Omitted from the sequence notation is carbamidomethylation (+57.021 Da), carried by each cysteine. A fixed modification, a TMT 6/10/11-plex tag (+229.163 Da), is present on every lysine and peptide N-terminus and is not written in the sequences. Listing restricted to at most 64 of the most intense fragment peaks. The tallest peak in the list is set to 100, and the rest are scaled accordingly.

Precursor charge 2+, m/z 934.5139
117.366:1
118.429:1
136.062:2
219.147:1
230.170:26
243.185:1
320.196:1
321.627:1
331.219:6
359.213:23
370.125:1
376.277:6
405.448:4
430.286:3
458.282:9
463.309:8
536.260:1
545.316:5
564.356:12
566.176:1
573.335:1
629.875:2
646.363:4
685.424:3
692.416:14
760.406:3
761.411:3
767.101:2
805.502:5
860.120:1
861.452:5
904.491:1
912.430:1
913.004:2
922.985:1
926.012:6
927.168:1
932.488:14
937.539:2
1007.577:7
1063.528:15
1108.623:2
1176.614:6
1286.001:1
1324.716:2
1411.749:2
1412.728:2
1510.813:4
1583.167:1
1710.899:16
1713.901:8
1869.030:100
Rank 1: EVSTNTAMIQTSK
Conf.: 0.99
Modified residues: only the fixed ones; Calculated mass: 1867.0127 Da; Error: +0.3 ppm; Backbone bonds with an ion: 12 of 12; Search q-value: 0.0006; Observed mass: 1867.013 Da
Marked peaks: 230.170 [tag ion]; 331.219 [a1]; 359.213 [b1]; 376.277 [y1]; 430.286 [a2]; 458.282 [b2]; 463.309 [y2]; 545.316 [b3]; 564.356 [y3]; 646.363 [b4]; 692.416 [y4]; 760.406 [b5]; 805.502 [y5]; 861.452 [b6]; 904.491 [a7]; 926.012 [parent-17(2+)]; 932.488 [b7]; 1007.577 [y7]; 1063.528 [b8]; 1108.623 [y8]; 1176.614 [b9]

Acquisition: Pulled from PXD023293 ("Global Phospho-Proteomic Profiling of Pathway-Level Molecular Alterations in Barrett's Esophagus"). Taxon: Homo sapiens. Recorded for this sample: material: esophageal biopsy; multiplexed: Barrett's esophagus, paired adjacent normal and non-Barrett's control biopsies. Protein digestion was performed with trypsin. The spectra were recorded on Q Exactive HF-X. The peak lists were processed by MaxQuant, which moves fragments of known charge to their 1+ m/z.